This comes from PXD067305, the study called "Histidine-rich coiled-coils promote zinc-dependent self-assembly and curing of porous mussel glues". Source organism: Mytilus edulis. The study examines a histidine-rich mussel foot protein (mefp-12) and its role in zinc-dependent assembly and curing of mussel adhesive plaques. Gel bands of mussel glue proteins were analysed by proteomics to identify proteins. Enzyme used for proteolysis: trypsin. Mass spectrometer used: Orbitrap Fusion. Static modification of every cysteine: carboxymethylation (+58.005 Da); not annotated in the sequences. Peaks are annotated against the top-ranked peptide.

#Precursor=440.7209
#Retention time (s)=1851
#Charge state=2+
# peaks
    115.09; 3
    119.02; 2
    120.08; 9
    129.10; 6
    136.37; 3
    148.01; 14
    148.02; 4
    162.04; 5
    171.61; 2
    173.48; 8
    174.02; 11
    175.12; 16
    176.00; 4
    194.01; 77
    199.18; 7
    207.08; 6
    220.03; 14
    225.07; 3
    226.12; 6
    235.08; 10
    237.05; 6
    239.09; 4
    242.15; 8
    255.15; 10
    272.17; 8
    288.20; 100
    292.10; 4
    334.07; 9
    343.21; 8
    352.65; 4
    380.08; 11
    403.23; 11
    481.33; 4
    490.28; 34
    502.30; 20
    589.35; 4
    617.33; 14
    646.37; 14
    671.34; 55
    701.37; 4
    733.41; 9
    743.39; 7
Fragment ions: y1 (175.12); y2 (272.17); y3 (343.21); y4 (490.28); y5 (589.35); y6 (646.37); y7 (733.41); b2 (235.08); b3 (292.10); y2-NH3 (255.15); a2 (207.08); immonium F (120.08)
Peptide matches:
#1 M(+15.99)SGVFAPR, probability 99%
Formula: C38H61N11O11S
Monoisotopic mass: 879.4273 Da
Precursor mass error: -0.0 ppm
Backbone bonds with an ion: 7 of 7
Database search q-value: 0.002
Protein match: 40S ribosomal protein S4 (MEDL_13267, A0A8S3QPG8)
Residues whose order the peaks leave open: none